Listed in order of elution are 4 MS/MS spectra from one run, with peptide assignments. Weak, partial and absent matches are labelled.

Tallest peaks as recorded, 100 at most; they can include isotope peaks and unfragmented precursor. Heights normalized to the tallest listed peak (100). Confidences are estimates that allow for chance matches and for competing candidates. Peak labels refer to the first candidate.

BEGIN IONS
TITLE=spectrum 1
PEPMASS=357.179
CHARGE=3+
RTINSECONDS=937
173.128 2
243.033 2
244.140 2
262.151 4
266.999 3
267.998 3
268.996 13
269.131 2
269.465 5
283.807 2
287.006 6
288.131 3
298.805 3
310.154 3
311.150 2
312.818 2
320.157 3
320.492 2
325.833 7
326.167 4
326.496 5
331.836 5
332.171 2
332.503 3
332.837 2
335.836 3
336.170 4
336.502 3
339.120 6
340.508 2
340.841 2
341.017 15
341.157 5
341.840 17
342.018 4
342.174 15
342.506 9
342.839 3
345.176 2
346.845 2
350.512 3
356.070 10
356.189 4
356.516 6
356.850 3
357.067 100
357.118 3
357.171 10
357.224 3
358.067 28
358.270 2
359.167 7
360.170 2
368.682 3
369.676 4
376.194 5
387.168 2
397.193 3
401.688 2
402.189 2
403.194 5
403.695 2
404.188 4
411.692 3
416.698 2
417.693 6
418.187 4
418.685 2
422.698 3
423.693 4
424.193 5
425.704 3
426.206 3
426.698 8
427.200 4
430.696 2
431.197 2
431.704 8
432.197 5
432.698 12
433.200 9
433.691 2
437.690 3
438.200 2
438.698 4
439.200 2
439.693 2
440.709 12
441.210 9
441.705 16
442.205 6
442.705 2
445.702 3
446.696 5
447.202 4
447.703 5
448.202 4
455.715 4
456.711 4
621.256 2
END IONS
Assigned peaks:
mz,ion
244.140,y2-H2O
262.151,y2
269.131,y7³⁺
269.465,y7³⁺ 13C
350.512,parent-H2O³⁺
359.167,y3-NH3
360.170,y3-NH3 13C
376.194,y3
403.194,y7²⁺
403.695,y7²⁺ 13C
Putative peptide: YVENVSNSR with an M+2 precursor
Certainty: outside chance, 35%
Neutral mass: 1068.515 Da (M+2 peak)

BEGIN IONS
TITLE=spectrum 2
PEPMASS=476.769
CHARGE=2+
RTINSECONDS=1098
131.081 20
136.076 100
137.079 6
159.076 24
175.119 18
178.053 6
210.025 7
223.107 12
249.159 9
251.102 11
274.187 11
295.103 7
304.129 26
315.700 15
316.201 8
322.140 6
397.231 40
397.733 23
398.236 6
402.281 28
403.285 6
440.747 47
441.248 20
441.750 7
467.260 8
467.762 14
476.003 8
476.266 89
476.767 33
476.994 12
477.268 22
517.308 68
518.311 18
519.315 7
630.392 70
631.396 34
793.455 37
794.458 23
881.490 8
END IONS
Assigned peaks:
mz,ion
175.119,y1
274.187,y2
304.129,b3-H2O
315.700,y5²⁺
316.201,y5²⁺ 13C
322.140,b3
402.281,y3
403.285,y3 13C
467.260,parent-H2O²⁺
467.762,parent-H2O²⁺ 13C
476.266,parent²⁺
476.767,parent²⁺ 13C
477.268,parent²⁺ 13C2
517.308,y4
518.311,y4 13C
519.315,y4 13C2
630.392,y5
631.396,y5 13C
Putative peptide: SSFLDKVR with an M+1 precursor
Certainty: secure, 99%
Formula: C42H70N12O13 | Matched intensity: 52% | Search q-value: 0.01 | Neutral mass: 951.523 Da (M+1 peak)

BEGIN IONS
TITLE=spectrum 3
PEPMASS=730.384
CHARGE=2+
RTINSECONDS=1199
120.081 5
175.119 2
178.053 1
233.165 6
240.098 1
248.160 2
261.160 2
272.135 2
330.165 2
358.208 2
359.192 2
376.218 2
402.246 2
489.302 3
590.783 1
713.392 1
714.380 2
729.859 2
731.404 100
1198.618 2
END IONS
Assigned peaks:
mz,ion
120.081,imm(F)
175.119,y1
Putative peptide: NDKSFIGASHRAR with an M+1 precursor
Certainty: outside chance, 30%
Neutral mass: 1458.753 Da (M+1 peak)

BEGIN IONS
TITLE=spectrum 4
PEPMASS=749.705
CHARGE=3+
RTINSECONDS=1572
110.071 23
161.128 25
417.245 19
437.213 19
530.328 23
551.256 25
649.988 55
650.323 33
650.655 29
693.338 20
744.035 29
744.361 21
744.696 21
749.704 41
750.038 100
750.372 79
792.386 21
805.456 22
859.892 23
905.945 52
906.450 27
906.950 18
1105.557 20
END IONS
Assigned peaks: no assignments
Putative peptide: unknown
Neutral mass: 2246.093 Da

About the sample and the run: Metaproteomic analysis of biological traces recovered from historical garments to identify proteins from humans, microbes and other organisms. Thirteen textile samples were analysed. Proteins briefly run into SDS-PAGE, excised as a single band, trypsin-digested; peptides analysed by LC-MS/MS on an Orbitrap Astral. Sample conditions: material: biological traces on historical clothing; extract: SDS-PAGE single band, trypsin digest. Enzyme used for proteolysis: trypsin. Instrument: Orbitrap Astral.